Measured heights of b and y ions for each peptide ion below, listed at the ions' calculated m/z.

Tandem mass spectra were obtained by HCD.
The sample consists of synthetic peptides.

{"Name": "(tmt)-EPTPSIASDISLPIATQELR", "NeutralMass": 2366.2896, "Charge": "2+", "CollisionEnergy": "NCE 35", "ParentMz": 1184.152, "x": [175.119,288.203,359.213,417.246,456.266,545.304,557.313,646.352,717.389,741.398,854.482,905.999,925.519,927.526,1012.551,1040.610,1240.726,1327.694,1355.753,1440.778,1442.785,1513.822,1626.906,1713.938,1810.991], "rel_int": [19,15,100,2,13,4,33,6,9,13,13,2,7,43,9,9,44,9,7,7,17,20,6,4,20], "assignment": ["y1","y2","b1","y3","b2","y4","b3","y5","y6","b5","b6","y17 2+","b7","y8","b8","y9","y11","b11","y12","b12","y13","y14","y15","y16","y17"]}

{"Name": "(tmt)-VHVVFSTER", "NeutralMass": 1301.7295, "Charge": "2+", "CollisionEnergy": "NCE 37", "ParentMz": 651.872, "x": [175.119,304.162,329.239,332.721,405.209,406.255,449.771,466.298,487.756,492.241,500.295,564.816,565.366,639.310,664.434,738.378,811.503,837.446,898.535,974.505,999.582,1128.625], "rel_int": [95,6,73,25,6,9,3,78,14,10,1,5,55,20,41,53,16,43,6,100,4,24], "assignment": ["y1","y2","b1","b4 2+","y3","b5 2+","b6 2+","b2","y8 2+","y4","b7 2+","b8 2+","b3","y5","b4","y6","b5","y7","b6","y8","b7","b8"]}

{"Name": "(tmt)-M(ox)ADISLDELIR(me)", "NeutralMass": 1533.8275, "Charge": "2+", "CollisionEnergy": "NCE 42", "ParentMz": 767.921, "x": [189.135,302.219,377.206,415.303,544.345,563.270,659.372,676.354,763.386,772.456,859.488,972.572,991.497,1087.599,1120.539,1158.636], "rel_int": [100,6,5,21,62,8,5,4,5,5,9,22,3,7,3,14], "assignment": ["y1","y2","b1","y3","y4","b3","y5","b4","b5","y6","y7","y8","b7","y9","b8","y10"]}

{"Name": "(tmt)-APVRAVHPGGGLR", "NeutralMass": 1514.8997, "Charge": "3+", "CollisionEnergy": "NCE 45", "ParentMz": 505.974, "x": [175.119,278.664,301.207,327.218,347.193,362.737,402.246,412.271,459.267,480.801,497.328,556.320,586.349,608.357,614.859,693.379,792.448,823.535,863.485], "rel_int": [95,8,42,15,3,6,10,10,26,24,12,100,6,6,9,27,10,4,15], "assignment": ["y1","y6 2+","b1","b4 2+","y7 2+","b5 2+","y4","b6 2+","y5","b7 2+","b3","y6","b10 2+","y12 2+","b11 2+","y7","y8","b6","y9"]}

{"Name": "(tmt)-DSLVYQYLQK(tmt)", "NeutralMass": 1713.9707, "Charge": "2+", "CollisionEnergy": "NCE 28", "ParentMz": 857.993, "x": [345.197,376.276,432.229,504.334,545.313,617.418,644.382,780.482,807.445,908.540,935.504,1071.604,1098.567,1170.672,1211.651,1283.756,1339.710,1370.788], "rel_int": [57,60,28,53,62,40,100,40,36,33,37,53,21,18,14,7,12,13], "assignment": ["b1","y1","b2","y2","b3","y3","b4","y4","b5","y5","b6","y6","b7","y7","b8","y8","b9","y9"]}

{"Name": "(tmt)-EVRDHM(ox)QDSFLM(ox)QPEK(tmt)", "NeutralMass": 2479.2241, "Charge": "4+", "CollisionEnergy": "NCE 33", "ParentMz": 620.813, "x": [301.689,376.276,439.236,448.545,497.568,505.318,584.275,602.371,628.798,672.314,729.409,730.430,745.848,802.390,875.908,876.418,939.937], "rel_int": [26,27,1,7,2,17,8,100,14,17,3,8,51,47,11,8,3], "assignment": ["y3 2+","y1","y5 2+","b9 3+","b10 3+","y2","b12 3+","y3","b8 2+","b9 2+","b4","y4","b10 2+","b11 2+","b12 2+","y12 2+","b13 2+"]}

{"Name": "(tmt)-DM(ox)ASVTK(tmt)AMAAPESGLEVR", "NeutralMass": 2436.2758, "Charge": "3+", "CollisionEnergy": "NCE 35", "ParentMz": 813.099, "x": [175.119,274.187,345.197,492.233,573.336,604.341,639.860,650.302,660.367,705.380,740.899,749.370,776.417,794.440,844.964,886.463,889.465,894.498,938.014,957.500,961.492,973.533,1018.034,1028.537,1082.555,1132.089,1159.578,1230.615], "rel_int": [74,100,57,4,4,17,17,4,35,26,30,9,43,30,22,70,13,22,17,35,13,26,9,26,13,4,26,22], "assignment": ["y1","y2","b1","b2","y5","b7 2+","b8 2+","b4","y6","b9 2+","b10 2+","b5","b11 2+","y13 2+","y14 2+","y8","b13 2+","y15 2+","y16 2+","y9","b15 2+","y17 2+","b16 2+","y10","b17 2+","b18 2+","y11","y12"]}

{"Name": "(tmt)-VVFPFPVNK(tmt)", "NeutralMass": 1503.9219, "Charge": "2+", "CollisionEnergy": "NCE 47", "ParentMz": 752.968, "x": [329.239,343.724,376.276,428.307,490.319,575.375,589.387,686.440,819.497,833.508,930.561], "rel_int": [100,1,15,46,19,15,4,20,1,3,2], "assignment": ["b1","y4 2+","y1","b2","y2","b3","y3","y4","b5","y5","y6"]}

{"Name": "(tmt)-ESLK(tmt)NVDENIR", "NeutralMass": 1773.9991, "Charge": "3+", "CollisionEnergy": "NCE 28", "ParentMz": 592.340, "x": [175.119,288.203,359.213,402.246,446.245,458.797,515.818,531.289,559.329,565.353,608.846,622.866,646.315,665.388,687.387,708.904,744.409,800.951,859.427], "rel_int": [28,4,8,13,3,10,11,46,2,16,4,100,4,3,19,10,28,13,1], "assignment": ["y1","y2","b1","y3","b2","b4 2+","b5 2+","y4","b3","b6 2+","y8 2+","b7 2+","y5","y9 2+","b8 2+","y10 2+","b9 2+","b10 2+","y7"]}

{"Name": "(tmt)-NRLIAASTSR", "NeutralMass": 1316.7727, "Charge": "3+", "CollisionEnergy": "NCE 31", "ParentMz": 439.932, "x": [175.119,250.661,262.151,307.203,344.213,363.199,363.745,399.263,434.782,450.231,478.298,487.791,521.268,528.822,572.338,592.305,705.389,818.473], "rel_int": [84,56,7,13,4,11,15,13,19,44,30,6,57,39,50,100,34,27], "assignment": ["y1","b2 2+","y2","b3 2+","b1","y3","b4 2+","b5 2+","b6 2+","y4","b7 2+","y9 2+","y5","b8 2+","b9 2+","y6","y7","y8"]}

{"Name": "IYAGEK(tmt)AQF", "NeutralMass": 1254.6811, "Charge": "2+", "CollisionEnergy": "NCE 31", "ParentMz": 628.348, "x": [166.086,277.155,294.145,348.192,490.274,545.808,571.806,722.440,851.482,891.514,908.504,962.551,979.541,1142.604], "rel_int": [5,33,3,3,6,4,3,16,9,15,52,18,100,15], "assignment": ["y1","b2","y2","b3","y7 2+","b8 2+","y8 2+","y4","y5","b6","y6","b7","y7","y8"]}